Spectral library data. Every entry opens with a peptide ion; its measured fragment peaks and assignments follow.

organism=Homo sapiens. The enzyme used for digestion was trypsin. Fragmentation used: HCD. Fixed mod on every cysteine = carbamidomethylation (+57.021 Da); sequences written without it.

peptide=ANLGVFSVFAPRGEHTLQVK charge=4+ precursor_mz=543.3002
mz 110.072 abund 5 [immonium H], mz 120.081 abund 100 [immonium F], mz 129.103 abund 48 [y_1-H2O], mz 130.087 abund 10 [y_1-NH3], mz 136.076 abund 56, mz 141.066 abund 20, mz 141.103 abund 5, mz 147.113 abund 13 [y_1],
mz 157.098 abund 11 [int. GV], mz 157.134 abund 19, mz 158.093 abund 4 [a_2], mz 159.113 abund 6, mz 169.061 abund 25 [b_2-NH3], mz 171.113 abund 4 [int. LG], mz 185.128 abund 6, mz 186.088 abund 77 [b_2],
mz 199.181 abund 10, mz 200.140 abund 10, mz 207.113 abund 33 [int. FS-CO], mz 217.098 abund 5 [int. FS-H2O], mz 219.150 abund 15 [int. VF-CO], mz 227.176 abund 4, mz 230.114 abund 5, mz 235.108 abund 15 [int. FS],
mz 240.135 abund 11, mz 246.182 abund 4 [y_2], mz 247.145 abund 5 [int. VF], mz 249.160 abund 45, mz 266.150 abund 12, mz 277.155 abund 14, mz 299.172 abund 4 [b_3], mz 304.167 abund 4 [int. GVF],
mz 311.172 abund 12, mz 316.165 abund 5 [int. FAP], mz 334.175 abund 4 [int. VFS], mz 339.166 abund 16 [b_4-NH3], mz 364.187 abund 5, mz 373.187 abund 4, mz 482.312 abund 4, mz 522.287 abund 4,
mz 550.282 abund 4, mz 560.292 abund 5, mz 569.297 abund 13, mz 582.829 abund 5 [y_10++], mz 618.343 abund 12 [y_11++], mz 618.837 abund 20, mz 619.833 abund 5, mz 623.381 abund 10,
mz 648.345 abund 4, mz 653.337 abund 6, mz 662.346 abund 13, mz 691.883 abund 58 [y_12++], mz 697.379 abund 5, mz 719.408 abund 5, mz 741.414 abund 32 [y_13++], mz 776.427 abund 4 [y_14-NH3++],
mz 784.931 abund 35 [y_14++], mz 809.478 abund 60, mz 858.458 abund 17 [y_15++], mz 858.973 abund 26, mz 903.534 abund 10, mz 972.534 abund 14, mz 1164.629 abund 4, mz 2163.241 abund 4
P(correct): 99%